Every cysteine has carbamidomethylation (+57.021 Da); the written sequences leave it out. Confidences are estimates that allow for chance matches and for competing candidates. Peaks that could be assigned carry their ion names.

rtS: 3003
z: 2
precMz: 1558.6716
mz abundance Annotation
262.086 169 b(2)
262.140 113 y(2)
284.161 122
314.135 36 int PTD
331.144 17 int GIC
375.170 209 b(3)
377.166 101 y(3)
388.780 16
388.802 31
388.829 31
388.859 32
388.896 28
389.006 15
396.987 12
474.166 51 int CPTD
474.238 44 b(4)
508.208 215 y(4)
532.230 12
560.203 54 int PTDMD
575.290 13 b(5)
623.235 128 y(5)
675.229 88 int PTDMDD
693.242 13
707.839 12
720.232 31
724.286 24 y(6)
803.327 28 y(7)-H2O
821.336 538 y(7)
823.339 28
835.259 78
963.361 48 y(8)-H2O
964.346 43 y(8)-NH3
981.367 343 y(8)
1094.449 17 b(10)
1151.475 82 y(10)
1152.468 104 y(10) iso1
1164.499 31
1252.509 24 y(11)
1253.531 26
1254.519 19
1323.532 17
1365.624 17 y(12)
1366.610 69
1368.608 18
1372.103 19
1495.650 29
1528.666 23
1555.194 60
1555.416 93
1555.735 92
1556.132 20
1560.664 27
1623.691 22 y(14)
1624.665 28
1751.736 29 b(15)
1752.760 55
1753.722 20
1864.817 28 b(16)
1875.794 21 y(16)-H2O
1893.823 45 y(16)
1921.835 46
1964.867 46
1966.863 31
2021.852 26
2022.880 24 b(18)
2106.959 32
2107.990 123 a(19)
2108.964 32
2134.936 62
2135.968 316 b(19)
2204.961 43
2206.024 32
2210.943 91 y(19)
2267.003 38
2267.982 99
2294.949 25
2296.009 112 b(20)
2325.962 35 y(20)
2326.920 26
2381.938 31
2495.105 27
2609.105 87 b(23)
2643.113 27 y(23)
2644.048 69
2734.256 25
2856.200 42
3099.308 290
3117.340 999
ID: TCLVTTDDTSENREELTGICPTDMDDK (99%)
Elemental formula: C123H202N34O54S3
Theoretical neutral mass: 3115.3268 Da
Bonds covered: 20 of 26
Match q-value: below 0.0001
Neutral mass: 3115.329 Da
Order not fixed by the main ion series: T1-C2, T6-D7, T9-S10, N12-R13, D26-K27

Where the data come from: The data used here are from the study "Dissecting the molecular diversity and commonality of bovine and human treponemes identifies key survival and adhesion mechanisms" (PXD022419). Recorded for this sample: organism: Treponema phagedenis; material: cell pellet. Proteins were digested with trypsin. Instrument for these spectra: Q Exactive.